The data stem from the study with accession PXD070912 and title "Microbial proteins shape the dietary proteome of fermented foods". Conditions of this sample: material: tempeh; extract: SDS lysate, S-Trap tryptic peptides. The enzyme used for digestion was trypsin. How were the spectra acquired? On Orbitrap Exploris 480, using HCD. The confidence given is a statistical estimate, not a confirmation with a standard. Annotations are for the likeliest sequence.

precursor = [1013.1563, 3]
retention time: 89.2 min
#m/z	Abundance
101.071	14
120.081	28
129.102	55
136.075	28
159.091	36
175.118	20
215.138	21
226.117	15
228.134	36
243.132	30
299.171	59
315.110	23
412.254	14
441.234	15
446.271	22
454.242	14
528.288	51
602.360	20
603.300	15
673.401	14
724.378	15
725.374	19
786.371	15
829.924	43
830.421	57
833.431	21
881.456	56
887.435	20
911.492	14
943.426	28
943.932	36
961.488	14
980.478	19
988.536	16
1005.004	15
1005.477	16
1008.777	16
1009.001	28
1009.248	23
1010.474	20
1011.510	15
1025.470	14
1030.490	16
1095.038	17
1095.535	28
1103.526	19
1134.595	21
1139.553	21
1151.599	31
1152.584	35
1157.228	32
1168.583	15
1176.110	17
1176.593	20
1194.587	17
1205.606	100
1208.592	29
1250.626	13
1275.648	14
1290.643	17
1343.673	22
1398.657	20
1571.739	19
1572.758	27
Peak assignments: none
Top hit: no peptide assigned
Neutral mass: 3036.447 Da